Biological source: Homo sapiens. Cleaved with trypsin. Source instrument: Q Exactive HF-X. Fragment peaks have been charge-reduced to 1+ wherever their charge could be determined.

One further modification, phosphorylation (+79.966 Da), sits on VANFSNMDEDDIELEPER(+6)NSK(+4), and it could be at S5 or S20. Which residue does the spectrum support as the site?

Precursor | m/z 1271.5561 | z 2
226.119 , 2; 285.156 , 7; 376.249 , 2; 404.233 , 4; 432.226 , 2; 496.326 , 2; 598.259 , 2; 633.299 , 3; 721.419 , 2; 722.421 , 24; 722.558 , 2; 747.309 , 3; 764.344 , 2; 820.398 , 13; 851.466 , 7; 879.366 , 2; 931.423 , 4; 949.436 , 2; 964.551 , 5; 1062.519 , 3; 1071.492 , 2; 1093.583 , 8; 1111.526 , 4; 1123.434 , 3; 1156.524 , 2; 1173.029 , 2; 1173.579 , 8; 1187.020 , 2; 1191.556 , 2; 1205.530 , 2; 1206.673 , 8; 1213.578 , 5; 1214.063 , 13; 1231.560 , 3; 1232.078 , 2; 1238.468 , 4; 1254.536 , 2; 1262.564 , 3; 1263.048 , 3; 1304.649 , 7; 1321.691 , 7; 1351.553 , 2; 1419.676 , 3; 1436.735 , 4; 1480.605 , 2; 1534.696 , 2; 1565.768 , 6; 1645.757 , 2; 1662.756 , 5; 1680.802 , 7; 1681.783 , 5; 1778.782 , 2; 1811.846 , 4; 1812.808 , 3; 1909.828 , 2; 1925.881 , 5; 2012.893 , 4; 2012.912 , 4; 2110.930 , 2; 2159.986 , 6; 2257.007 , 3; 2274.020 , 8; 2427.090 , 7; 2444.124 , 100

The site is S20, that is, VANFSNMDEDDIELEPER(+6)NS(ph)K(+4). What is seen for y6 at 820.398, b11 at 1238.468 and y10 at 1304.649 fits S20 and does not fit S5.

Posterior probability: 0.99
Peaks accounted for:
b3	285.156
b4	432.226
y4-H3PO4	496.326
b6	633.299
y6-H3PO4	722.421
b7-NH3	747.309
b7	764.344
y6	820.398
y7-H3PO4	851.466
b8	879.366
y7-H2O	931.423
y7	949.436
y8-H3PO4	964.551
y8	1062.519
y9-H3PO4	1093.583
b10	1123.434
y20-H3PO4(2+)	1173.029
y9	1191.556
y10-H3PO4	1206.673
b11	1238.468
precursor-H2O(2+)	1262.564
precursor-NH3(2+)	1263.048
y10	1304.649
y11-H3PO4	1321.691
b12	1351.553
y11	1419.676
y12-H3PO4	1436.735
b13	1480.605
y12	1534.696
y13-H3PO4	1565.768
y13-H2O	1645.757
y14-H3PO4	1680.802
y14	1778.782
y15-H3PO4	1811.846
y15	1909.828
y16-H3PO4	1925.881
y17-H3PO4	2012.912
b18	2110.930
y18-H3PO4	2159.986
y19-H3PO4	2274.020